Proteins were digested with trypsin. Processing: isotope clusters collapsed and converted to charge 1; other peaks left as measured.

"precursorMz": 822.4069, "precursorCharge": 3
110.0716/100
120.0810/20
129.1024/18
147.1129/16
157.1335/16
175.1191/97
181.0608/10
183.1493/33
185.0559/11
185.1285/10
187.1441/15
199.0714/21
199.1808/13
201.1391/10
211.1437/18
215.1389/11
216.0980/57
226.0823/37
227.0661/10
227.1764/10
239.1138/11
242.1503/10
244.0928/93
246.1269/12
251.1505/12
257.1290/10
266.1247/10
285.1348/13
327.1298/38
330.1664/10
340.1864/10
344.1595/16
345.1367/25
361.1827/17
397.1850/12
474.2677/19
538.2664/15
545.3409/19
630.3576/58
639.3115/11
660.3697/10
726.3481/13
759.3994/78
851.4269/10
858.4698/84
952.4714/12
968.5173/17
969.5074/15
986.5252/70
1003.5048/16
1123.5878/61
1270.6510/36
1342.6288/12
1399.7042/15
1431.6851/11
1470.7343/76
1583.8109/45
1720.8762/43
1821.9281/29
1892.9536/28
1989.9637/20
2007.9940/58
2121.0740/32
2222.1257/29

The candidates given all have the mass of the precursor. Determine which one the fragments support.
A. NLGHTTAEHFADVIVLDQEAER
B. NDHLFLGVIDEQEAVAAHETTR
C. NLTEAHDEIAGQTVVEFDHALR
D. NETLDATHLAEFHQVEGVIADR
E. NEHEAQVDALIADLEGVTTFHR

Which one? D, NETLDATHLAEFHQVEGVIADR. Matches among the b and y ions: 1 for A, 1 for B, 2 for C, 21 for D and 3 for E.

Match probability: 0.99
Marked peaks:
175.12  y1
361.18  y3
474.27  y4
630.36  y6
759.40  y7
858.47  y8
986.53  y9
1123.59  y10
1270.65  y11
1399.70  y12
1470.73  y13
1583.81  y14
1720.88  y15
1821.93  y16
1892.95  y17
2007.99  y18
2121.07  y19
2222.13  y20
244.09  b2
345.14  b3
1342.63  b12
344.16  y3-NH3
968.52  y9-H2O
969.51  y9-NH3
1989.96  y18-H2O
226.08  b2-H2O
227.07  b2-NH3
327.13  b3-H2O
216.10  a2
157.13  int. LA-CO
185.13  int. LA
187.14  int. TL-CO
215.14  int. TL
239.11  int. TH
251.15  int. HL
266.12  int. HQ
285.13  int. FH
330.17  int. TLD
110.07  Imm-H
120.08  Imm-F